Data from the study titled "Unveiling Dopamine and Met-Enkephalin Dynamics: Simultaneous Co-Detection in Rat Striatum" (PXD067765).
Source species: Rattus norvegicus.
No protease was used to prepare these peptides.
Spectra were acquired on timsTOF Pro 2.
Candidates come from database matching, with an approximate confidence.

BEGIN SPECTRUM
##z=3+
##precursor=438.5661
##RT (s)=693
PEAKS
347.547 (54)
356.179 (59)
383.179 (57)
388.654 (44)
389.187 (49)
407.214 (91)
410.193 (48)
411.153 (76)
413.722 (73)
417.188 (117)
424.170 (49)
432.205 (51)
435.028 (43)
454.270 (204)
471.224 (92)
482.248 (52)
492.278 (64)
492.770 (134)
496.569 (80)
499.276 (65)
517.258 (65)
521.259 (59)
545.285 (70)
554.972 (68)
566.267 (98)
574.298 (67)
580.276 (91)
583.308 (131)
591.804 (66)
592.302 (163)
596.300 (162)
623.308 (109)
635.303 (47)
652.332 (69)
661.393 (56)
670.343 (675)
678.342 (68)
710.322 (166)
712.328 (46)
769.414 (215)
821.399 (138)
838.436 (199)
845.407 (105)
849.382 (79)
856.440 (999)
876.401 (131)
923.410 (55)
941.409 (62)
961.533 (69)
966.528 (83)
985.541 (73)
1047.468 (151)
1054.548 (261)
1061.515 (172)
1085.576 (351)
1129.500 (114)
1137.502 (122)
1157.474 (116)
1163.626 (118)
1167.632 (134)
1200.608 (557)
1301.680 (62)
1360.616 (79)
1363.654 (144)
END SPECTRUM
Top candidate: LDTKSVSEGHLK [high, 99%]
Bond coverage: 8 of 11
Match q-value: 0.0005
Protein: Glial fibrillary acidic protein (Gfap, P47819)
Position in protein: 392-403
Neutral mass: 1312.676 Da
Fragment ions: [(411.153, "int SEGH"), (432.205, "int DTKS"), (454.270, "y4"), (492.770, "y9^2"), (545.285, "b5"), (583.308, "y5"), (591.804, "y11-18^2"), (592.302, "y11-17^2"), (652.332, "y6-18"), (670.343, "y6"), (769.414, "y7"), (838.436, "y8-18"), (856.440, "y8"), (966.528, "y9-18"), (1085.576, "y10"), (1200.608, "y11")]